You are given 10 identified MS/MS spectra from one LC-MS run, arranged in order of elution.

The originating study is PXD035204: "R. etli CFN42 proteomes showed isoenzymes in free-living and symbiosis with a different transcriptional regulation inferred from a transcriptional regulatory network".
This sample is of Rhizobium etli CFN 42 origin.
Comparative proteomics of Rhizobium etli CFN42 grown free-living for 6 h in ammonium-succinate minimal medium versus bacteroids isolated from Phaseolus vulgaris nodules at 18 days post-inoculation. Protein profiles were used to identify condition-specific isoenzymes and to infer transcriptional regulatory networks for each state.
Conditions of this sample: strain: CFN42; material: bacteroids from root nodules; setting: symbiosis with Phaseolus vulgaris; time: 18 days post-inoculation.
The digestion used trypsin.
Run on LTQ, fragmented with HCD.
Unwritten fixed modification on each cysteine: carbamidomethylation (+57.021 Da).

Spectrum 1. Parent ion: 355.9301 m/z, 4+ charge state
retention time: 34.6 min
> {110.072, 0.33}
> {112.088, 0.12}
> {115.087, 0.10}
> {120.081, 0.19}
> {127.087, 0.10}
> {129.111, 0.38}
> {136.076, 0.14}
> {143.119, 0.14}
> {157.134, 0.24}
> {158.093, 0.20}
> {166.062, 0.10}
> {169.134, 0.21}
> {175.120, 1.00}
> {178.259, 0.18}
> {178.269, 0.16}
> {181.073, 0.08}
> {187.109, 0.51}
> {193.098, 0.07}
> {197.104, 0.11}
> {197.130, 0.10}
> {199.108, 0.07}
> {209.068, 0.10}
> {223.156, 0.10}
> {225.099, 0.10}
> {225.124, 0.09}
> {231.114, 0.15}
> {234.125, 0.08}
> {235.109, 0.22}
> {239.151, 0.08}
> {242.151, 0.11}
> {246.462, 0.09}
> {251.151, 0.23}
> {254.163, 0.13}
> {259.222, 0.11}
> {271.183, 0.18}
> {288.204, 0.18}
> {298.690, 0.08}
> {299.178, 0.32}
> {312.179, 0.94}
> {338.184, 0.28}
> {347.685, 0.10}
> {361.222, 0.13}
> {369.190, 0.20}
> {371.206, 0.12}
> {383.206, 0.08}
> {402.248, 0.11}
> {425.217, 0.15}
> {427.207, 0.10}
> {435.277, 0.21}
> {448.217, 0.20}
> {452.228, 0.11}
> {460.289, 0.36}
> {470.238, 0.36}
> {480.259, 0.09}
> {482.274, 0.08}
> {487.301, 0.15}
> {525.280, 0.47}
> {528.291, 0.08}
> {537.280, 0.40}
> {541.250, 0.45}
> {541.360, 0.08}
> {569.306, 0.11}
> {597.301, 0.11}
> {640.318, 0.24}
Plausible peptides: {"DVRPESPVNDHR": 0.99}
Chemical formula: C58H93N21O21; Precursor neutral mass: 1419.691 Da
Interpreted peaks: 110.072 -> Imm-H, 112.088 -> Imm-R-17, 158.093 -> y1-17, 175.120 -> y1, 187.109 -> a2, 246.462 -> y6^3, 312.179 -> y2, 369.190 -> y6^2, 371.206 -> b3, 383.206 -> internal RPE, 427.207 -> y3, 470.238 -> internal RPES, 482.274 -> internal VRPE, 541.250 -> y4, 569.306 -> a5, 597.301 -> b5, 640.318 -> y5

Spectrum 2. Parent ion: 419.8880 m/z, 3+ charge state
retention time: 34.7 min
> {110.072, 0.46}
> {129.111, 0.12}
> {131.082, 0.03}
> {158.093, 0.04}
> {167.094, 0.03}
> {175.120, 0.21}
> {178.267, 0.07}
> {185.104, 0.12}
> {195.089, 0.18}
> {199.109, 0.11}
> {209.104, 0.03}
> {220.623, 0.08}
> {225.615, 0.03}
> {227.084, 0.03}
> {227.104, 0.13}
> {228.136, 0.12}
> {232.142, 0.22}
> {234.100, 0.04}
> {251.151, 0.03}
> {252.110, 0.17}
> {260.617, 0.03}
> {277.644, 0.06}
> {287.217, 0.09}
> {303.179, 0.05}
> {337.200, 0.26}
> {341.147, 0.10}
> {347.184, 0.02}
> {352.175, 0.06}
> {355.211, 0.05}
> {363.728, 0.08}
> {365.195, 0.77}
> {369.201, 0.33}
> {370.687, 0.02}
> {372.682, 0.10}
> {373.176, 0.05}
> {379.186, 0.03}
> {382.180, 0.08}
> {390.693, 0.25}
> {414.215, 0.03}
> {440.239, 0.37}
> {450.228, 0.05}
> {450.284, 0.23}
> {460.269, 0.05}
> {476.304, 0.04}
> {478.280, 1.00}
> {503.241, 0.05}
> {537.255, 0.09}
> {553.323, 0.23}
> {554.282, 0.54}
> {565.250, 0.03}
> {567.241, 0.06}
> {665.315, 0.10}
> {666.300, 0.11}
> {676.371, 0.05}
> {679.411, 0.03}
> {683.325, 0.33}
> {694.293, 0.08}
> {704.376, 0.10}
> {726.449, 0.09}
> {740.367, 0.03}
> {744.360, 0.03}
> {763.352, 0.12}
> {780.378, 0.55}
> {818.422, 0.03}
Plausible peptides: {"HGGLLPENAHGR": 0.99}
Chemical formula: C53H84N20O16; Precursor neutral mass: 1256.642 Da
Interpreted peaks: 110.072 -> Imm-H, 158.093 -> y1-17, 167.094 -> a2, 175.120 -> y1, 185.104 -> y3^2, 195.089 -> b2, 199.109 -> internal PE-28, 209.104 -> internal AH, 220.623 -> y4^2, 227.104 -> internal PE, 228.136 -> internal GGL, 232.142 -> y2, 234.100 -> b3-18, 252.110 -> b3, 277.644 -> y5^2, 337.200 -> a4, 341.147 -> internal PEN, 347.184 -> b4-18, 352.175 -> y3-17, 365.195 -> b4, 369.201 -> y3, 382.180 -> y7-17^2, 390.693 -> y7^2, 414.215 -> p-17^3, 440.239 -> y4, 450.284 -> a5, 460.269 -> b5-18, 478.280 -> b5, 537.255 -> y5-17, 554.282 -> y5, 665.315 -> y6-18, 666.300 -> y6-17, 683.325 -> y6, 704.376 -> b7, 763.352 -> y7-17, 780.378 -> y7, 818.422 -> b8

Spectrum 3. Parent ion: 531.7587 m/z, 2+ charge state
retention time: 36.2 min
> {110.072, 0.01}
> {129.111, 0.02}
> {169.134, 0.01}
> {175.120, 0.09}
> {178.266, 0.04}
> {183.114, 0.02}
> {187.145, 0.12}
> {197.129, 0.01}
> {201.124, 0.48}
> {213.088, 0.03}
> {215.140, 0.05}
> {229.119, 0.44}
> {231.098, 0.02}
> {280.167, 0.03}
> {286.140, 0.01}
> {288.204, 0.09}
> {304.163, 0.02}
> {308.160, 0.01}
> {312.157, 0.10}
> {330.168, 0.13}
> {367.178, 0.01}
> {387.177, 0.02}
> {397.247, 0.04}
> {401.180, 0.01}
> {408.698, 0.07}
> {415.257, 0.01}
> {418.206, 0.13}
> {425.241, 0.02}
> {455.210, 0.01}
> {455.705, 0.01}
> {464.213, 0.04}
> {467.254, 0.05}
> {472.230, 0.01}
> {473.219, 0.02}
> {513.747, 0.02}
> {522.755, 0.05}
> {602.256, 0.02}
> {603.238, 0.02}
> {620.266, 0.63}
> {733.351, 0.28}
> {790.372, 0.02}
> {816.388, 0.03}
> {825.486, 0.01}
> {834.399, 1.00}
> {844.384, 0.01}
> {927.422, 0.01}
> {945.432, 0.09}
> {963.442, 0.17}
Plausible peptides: {"VETLSDNER": 0.99}
Chemical formula: C42H71N13O19; Precursor neutral mass: 1061.503 Da
Interpreted peaks: 175.120 -> y1, 187.145 -> internal TL-28, 197.129 -> internal TL-18, 201.124 -> a2, 213.088 -> internal ET-18, 215.140 -> internal TL, 229.119 -> b2, 231.098 -> internal ET, 304.163 -> y2, 312.157 -> b3-18, 330.168 -> b3, 367.178 -> y6^2, 401.180 -> y3-17, 408.698 -> y7-18^2, 418.206 -> y3, 425.241 -> b4-18, 473.219 -> y8-18^2, 522.755 -> p-18^2, 602.256 -> y5-18, 603.238 -> y5-17, 620.266 -> y5, 733.351 -> y6, 816.388 -> y7-18, 834.399 -> y7, 945.432 -> y8-18, 963.442 -> y8

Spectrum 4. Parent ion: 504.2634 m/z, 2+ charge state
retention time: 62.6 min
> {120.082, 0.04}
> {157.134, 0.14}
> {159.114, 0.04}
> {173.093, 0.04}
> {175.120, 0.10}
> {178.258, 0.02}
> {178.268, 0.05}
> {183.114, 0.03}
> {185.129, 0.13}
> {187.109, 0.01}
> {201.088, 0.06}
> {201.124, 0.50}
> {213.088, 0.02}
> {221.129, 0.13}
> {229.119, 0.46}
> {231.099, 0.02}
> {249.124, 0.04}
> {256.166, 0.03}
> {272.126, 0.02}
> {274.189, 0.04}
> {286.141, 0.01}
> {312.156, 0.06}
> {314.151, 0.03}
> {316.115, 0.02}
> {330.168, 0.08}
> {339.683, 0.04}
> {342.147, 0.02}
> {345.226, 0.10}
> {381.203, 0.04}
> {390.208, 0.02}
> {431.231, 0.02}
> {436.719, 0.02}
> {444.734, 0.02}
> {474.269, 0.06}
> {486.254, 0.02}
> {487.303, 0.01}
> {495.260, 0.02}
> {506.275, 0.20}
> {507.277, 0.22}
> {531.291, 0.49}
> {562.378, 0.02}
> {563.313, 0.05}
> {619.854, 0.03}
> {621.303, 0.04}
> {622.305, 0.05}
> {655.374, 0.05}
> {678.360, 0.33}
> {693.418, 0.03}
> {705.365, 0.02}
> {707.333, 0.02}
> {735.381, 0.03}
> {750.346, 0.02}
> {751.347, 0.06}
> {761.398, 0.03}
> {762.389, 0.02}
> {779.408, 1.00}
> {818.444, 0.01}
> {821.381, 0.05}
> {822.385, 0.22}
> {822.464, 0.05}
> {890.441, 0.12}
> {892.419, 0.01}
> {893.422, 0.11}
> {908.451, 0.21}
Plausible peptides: {"VETFGEAVR": 0.99}
Chemical formula: C44H70N12O15; Precursor neutral mass: 1006.512 Da
Interpreted peaks: 120.082 -> Imm-F, 173.093 -> internal EA-28, 175.120 -> y1, 201.088 -> internal EA, 201.124 -> a2, 213.088 -> internal ET-18, 221.129 -> internal TF-28, 229.119 -> b2, 231.099 -> internal ET, 249.124 -> internal TF, 274.189 -> y2, 312.156 -> b3-18, 330.168 -> b3, 339.683 -> y6^2, 345.226 -> y3, 381.203 -> y7-18^2, 390.208 -> y7^2, 474.269 -> y4, 495.260 -> p-18^2, 531.291 -> y5, 678.360 -> y6, 761.398 -> y7-18, 762.389 -> y7-17, 779.408 -> y7, 890.441 -> y8-18, 908.451 -> y8
Likely interfering peptide: LAAEDPSFR, charge 2, m/z 503.26; its peaks: 185.129 -> b2, 256.166 -> b3, 506.275 -> y4, 621.303 -> y5, 750.346 -> y6, 821.381 -> y7, 892.419 -> y8

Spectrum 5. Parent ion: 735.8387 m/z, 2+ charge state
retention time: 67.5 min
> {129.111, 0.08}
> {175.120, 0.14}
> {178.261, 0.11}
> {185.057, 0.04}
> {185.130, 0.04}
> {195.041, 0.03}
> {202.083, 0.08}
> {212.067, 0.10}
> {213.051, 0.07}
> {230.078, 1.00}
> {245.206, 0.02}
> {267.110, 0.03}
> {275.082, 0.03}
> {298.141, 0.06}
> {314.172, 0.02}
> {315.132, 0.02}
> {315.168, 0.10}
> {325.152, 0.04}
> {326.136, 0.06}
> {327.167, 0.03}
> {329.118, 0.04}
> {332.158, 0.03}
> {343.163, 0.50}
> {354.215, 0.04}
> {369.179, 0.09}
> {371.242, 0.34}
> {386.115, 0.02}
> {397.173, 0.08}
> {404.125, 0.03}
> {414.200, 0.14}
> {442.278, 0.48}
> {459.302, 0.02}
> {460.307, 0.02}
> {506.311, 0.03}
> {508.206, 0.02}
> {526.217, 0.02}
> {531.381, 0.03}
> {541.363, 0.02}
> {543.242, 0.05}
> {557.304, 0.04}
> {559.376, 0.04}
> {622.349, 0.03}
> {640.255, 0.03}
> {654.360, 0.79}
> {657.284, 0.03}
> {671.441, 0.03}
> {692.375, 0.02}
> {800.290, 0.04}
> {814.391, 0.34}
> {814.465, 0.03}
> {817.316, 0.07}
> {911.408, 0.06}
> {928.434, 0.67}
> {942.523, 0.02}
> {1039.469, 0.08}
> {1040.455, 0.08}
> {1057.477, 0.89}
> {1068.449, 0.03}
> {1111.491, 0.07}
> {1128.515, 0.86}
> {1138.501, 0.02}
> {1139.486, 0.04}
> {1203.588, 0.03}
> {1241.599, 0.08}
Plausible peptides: {"DNLAENCPDAPVR": 0.99}
Chemical formula: C59H95N19O23S; Precursor neutral mass: 1469.663 Da
Interpreted peaks: 175.120 -> y1, 185.130 -> internal LA, 202.083 -> a2, 212.067 -> b2-18, 213.051 -> b2-17, 230.078 -> b2, 275.082 -> internal NC, 314.172 -> internal LAE, 315.132 -> internal AEN, 315.168 -> a3, 325.152 -> b3-18, 326.136 -> b3-17, 343.163 -> b3, 354.215 -> y3-17, 371.242 -> y3, 386.115 -> internal ENC-18, 397.173 -> b4-17, 404.125 -> internal ENC, 414.200 -> b4, 442.278 -> y4, 526.217 -> b5-17, 543.242 -> b5, 557.304 -> y5, 640.255 -> b6-17, 654.360 -> y6, 657.284 -> b6, 800.290 -> b7-17, 814.391 -> y7, 817.316 -> b7, 911.408 -> y8-17, 928.434 -> y8, 1039.469 -> y9-18, 1040.455 -> y9-17, 1057.477 -> y9, 1111.491 -> y10-17, 1128.515 -> y10, 1241.599 -> y11

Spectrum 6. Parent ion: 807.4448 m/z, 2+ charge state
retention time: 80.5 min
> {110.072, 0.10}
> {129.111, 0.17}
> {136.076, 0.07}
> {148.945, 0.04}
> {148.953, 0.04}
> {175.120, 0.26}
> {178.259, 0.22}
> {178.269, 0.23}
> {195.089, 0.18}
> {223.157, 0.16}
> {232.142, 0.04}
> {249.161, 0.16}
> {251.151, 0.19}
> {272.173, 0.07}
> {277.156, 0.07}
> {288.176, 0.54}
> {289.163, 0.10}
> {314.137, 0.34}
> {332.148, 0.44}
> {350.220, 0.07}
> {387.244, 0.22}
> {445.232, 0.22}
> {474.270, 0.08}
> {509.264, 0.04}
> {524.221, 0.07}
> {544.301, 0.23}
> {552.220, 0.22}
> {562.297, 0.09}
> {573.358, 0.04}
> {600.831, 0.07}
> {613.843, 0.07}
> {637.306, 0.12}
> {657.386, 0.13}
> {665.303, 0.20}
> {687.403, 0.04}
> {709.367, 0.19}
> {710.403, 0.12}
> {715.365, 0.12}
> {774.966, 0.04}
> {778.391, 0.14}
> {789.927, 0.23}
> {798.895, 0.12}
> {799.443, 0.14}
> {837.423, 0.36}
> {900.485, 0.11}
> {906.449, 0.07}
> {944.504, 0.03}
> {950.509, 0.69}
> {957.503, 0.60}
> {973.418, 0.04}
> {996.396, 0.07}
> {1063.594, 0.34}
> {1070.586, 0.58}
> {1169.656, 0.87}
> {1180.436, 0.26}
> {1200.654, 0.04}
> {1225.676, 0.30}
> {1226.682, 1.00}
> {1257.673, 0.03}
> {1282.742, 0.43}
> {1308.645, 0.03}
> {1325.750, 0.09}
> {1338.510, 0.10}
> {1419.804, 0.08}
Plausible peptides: {"GHHIVLGTPVEIADR": 0.99}
Chemical formula: C71H116N22O21; Precursor neutral mass: 1612.875 Da
Interpreted peaks: 110.072 -> Imm-H, 175.120 -> y1, 195.089 -> b2, 314.137 -> b3-18, 332.148 -> b3, 350.220 -> internal HIV, 445.232 -> b4, 474.270 -> y4, 544.301 -> b5, 657.386 -> b6, 710.403 -> y13^2, 900.485 -> y8, 957.503 -> y9, 1070.586 -> y10, 1169.656 -> y11, 1282.742 -> y12, 1419.804 -> y13
Likely interfering peptide: GQGDGHIIQFSSVGGR, charge 2, m/z 807.91; its peaks: 232.142 -> y2, 289.163 -> y3, 552.220 -> b6, 562.297 -> y6, 665.303 -> b7, 709.367 -> y7, 778.391 -> b8, 837.423 -> y8, 906.449 -> b9, 950.509 -> y9, 1063.594 -> y10, 1200.654 -> y11, 1257.673 -> y12

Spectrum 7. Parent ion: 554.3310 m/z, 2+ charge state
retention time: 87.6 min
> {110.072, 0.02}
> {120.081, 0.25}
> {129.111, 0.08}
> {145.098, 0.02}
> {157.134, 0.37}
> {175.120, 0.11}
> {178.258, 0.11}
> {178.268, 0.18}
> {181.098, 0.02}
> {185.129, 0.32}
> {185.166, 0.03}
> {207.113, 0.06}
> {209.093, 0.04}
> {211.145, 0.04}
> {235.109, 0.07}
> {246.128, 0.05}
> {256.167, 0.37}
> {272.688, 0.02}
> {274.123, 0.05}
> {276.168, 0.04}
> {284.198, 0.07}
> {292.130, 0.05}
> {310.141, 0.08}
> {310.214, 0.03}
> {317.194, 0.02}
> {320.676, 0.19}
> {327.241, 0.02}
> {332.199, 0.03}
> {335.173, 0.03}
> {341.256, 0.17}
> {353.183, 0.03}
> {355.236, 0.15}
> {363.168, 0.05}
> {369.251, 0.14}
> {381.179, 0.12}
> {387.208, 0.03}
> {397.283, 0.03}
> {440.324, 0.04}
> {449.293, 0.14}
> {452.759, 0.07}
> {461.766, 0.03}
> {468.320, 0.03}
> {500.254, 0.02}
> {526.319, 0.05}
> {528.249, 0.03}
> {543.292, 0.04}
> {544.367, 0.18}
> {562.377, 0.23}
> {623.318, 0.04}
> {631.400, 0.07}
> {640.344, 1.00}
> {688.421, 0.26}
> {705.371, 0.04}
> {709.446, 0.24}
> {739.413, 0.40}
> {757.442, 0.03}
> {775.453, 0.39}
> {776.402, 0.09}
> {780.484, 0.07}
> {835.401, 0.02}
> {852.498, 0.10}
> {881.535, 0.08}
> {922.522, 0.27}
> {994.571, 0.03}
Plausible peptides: {"LAAIVPPEAAR": 0.99}
Chemical formula: C50H86N14O14; Precursor neutral mass: 1106.647 Da
Interpreted peaks: 157.134 -> a2, 175.120 -> y1, 185.129 -> b2, 256.167 -> b3, 284.198 -> internal AIV, 310.214 -> internal IVP, 317.194 -> y3, 320.676 -> y6^2, 341.256 -> a4, 355.236 -> internal AAIV, 369.251 -> b4, 440.324 -> a5, 468.320 -> b5, 543.292 -> y5, 623.318 -> y6-17, 640.344 -> y6, 739.413 -> y7, 852.498 -> y8, 994.571 -> y10

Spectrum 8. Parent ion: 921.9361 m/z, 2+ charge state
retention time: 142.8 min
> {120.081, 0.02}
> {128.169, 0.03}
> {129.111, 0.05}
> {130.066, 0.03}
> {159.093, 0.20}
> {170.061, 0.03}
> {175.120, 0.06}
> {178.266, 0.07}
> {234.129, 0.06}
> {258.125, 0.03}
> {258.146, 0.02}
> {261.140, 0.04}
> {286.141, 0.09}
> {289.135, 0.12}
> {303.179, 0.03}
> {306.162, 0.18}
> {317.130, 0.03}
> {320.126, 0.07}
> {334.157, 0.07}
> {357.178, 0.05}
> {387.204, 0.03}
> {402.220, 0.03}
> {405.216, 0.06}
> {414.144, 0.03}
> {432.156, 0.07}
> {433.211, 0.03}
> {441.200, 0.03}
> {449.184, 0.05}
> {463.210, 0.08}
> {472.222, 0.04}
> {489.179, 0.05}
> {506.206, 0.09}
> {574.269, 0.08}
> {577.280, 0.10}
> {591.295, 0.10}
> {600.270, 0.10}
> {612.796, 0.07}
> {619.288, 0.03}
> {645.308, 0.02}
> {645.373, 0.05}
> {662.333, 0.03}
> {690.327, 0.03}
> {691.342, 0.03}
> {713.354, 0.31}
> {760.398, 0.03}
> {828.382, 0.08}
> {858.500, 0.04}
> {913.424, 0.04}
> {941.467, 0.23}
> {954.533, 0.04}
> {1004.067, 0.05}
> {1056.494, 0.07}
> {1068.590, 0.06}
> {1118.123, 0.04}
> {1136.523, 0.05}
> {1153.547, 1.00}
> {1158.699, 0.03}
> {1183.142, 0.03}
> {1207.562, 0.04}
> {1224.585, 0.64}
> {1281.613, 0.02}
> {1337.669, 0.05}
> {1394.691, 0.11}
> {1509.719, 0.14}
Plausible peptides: {"WFDGIAPDLDLHCQR": 0.99}
Chemical formula: C82H119N23O24S; Precursor neutral mass: 1841.858 Da
Interpreted peaks: 120.081 -> Imm-F, 159.093 -> Imm-W, 175.120 -> y1, 286.141 -> internal DGI, 303.179 -> y2, 306.162 -> a2, 320.126 -> internal FDG, 334.157 -> b2, 357.178 -> internal DGIA, 433.211 -> internal FDGI, 441.200 -> internal PDLD, 449.184 -> b3, 463.210 -> y3, 506.206 -> b4, 577.280 -> y9^2, 591.295 -> a5, 600.270 -> y4, 612.796 -> y10^2, 619.288 -> b5, 662.333 -> a6, 690.327 -> b6, 691.342 -> internal PDLDLH, 713.354 -> y5, 828.382 -> y6, 913.424 -> p-17^2, 941.467 -> y7, 1056.494 -> y8, 1136.523 -> y9-17, 1153.547 -> y9, 1207.562 -> y10-17, 1224.585 -> y10, 1337.669 -> y11, 1394.691 -> y12, 1509.719 -> y13

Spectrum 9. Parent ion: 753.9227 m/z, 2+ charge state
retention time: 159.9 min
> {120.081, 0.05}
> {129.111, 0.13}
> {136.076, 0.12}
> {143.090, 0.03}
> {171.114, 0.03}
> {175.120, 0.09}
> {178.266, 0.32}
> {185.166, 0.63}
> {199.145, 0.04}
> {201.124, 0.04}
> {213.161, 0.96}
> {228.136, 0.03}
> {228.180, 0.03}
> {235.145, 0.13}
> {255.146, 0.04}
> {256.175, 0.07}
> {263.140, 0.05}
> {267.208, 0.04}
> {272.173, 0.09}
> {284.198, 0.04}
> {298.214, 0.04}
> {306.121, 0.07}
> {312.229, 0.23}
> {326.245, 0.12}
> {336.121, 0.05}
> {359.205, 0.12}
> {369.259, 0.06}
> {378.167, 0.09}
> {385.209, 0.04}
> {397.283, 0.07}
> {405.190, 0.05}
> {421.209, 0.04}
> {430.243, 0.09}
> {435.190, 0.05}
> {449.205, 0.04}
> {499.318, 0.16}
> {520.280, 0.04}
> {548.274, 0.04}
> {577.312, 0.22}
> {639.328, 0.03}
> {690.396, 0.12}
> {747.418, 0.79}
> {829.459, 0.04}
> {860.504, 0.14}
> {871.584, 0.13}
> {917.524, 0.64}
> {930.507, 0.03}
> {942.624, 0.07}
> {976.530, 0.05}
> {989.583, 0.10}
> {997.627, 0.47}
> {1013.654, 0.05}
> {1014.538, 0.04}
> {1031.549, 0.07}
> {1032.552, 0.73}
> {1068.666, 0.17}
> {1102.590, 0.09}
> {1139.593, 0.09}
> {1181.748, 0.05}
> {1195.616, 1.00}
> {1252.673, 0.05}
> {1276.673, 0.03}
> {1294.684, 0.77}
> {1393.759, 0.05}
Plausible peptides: {"IVVYDGIGLFASPR": 0.99}
Chemical formula: C71H111N17O19; Precursor neutral mass: 1505.831 Da
Interpreted peaks: 120.081 -> Imm-F, 136.076 -> Imm-Y, 171.114 -> internal GI, 175.120 -> y1, 185.166 -> a2, 199.145 -> internal VV, 213.161 -> b2, 228.136 -> internal GIG, 235.145 -> internal VY-28, 255.146 -> y2-17, 263.140 -> internal VY, 272.173 -> y2, 284.198 -> internal IGL, 312.229 -> b3, 336.121 -> internal YDG, 359.205 -> y3, 378.167 -> internal VYD, 430.243 -> y4, 435.190 -> internal VYDG, 449.205 -> internal YDGI, 577.312 -> y5, 639.328 -> y12-17^2, 690.396 -> y6, 747.418 -> y7, 860.504 -> y8, 917.524 -> y9, 1014.538 -> y10-18, 1032.552 -> y10, 1195.616 -> y11, 1276.673 -> y12-18, 1294.684 -> y12, 1393.759 -> y13

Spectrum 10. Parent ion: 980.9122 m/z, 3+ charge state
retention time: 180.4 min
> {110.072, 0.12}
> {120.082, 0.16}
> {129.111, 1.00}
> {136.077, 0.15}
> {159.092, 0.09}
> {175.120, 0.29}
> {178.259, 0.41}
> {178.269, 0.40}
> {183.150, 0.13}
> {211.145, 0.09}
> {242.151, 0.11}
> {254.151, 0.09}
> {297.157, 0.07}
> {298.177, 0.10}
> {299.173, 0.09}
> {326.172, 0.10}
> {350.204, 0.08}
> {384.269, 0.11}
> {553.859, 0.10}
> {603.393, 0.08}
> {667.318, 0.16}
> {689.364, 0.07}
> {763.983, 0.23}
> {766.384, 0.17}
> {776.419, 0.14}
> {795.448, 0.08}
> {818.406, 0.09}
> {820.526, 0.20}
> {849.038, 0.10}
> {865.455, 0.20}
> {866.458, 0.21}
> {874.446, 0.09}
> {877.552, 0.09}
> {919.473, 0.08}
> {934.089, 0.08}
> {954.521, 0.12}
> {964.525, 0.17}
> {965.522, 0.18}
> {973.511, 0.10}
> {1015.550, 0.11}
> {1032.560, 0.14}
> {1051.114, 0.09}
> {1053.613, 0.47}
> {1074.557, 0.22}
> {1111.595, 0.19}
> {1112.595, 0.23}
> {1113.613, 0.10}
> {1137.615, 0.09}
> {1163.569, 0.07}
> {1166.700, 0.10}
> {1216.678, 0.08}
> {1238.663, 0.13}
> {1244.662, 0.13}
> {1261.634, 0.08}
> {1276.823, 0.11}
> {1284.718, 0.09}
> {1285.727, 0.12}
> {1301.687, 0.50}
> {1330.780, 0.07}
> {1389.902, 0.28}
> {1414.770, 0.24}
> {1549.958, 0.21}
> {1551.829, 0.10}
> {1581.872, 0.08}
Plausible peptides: {"GAVARLAIGLALVAIHLGGITVSGSSVNPAR": 0.90}
Chemical formula: C130H226N40O37; Precursor neutral mass: 2939.715 Da
Interpreted peaks: 110.072 -> Imm-H, 175.120 -> y1, 242.151 -> internal AVA, 299.173 -> b4, 553.859 -> b12^2, 603.393 -> b13^2, 763.983 -> b16^2, 776.419 -> y16^2, 820.526 -> b17^2, 849.038 -> b18^2, 874.446 -> y9, 877.552 -> b19^2, 934.089 -> b20^2, 973.511 -> y10, 1074.557 -> y11, 1244.662 -> y13, 1276.823 -> b14, 1301.687 -> y14, 1389.902 -> b15, 1414.770 -> y15, 1551.829 -> y16